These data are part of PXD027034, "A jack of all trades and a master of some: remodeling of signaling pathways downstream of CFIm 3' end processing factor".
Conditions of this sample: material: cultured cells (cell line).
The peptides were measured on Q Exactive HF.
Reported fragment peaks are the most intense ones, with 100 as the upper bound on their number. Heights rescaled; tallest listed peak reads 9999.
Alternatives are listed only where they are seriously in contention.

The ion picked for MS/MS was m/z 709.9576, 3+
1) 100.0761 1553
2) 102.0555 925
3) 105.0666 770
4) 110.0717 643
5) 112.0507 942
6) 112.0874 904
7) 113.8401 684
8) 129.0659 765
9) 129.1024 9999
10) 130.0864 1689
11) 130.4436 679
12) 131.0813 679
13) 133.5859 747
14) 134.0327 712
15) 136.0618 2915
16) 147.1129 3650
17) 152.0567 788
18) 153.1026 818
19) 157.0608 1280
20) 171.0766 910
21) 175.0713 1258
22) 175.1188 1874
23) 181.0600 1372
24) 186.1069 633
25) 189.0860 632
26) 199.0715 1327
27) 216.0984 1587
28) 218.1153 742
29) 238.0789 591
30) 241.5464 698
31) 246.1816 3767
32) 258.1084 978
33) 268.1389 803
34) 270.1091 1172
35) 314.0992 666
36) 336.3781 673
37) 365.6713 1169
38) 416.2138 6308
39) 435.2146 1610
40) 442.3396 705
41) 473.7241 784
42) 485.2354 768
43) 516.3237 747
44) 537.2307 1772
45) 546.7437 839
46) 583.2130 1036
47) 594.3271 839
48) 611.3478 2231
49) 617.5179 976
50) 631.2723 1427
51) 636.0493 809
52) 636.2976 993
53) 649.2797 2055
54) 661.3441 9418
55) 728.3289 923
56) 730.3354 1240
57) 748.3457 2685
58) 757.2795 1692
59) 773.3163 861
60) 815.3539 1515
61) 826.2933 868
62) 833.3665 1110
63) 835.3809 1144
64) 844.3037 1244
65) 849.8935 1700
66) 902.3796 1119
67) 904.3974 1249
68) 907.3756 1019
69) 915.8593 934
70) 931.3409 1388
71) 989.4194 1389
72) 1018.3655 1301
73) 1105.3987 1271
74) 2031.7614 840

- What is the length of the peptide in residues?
  A total of 22 residues.

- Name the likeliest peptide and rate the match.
  KDSGSSSVSSTSSSSSSS[+79.9663]PGDK - 98%

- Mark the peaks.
  y1-H2O 129.1024
y1-NH3 130.0864
y1 147.1129
int PGD 270.1091
b8-H2O++ 365.6713
y4 416.2138
y5-H3PO4 485.2354
b12-H2O++ 546.7437
y5 583.2130
b7-H2O 631.2723
b7 649.2797
b8-H2O 730.3354
b8 748.3457
y7 757.2795
y8-H2O 826.2933
y9-H3PO4 833.3665
b9 835.3809
y8 844.3037
b10-H2O 904.3974
y9 931.3409
y10 1018.3655
y11 1105.3987

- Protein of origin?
  Zinc finger protein 703 (ZNF703, Q9H7S9), residues 168 to 189.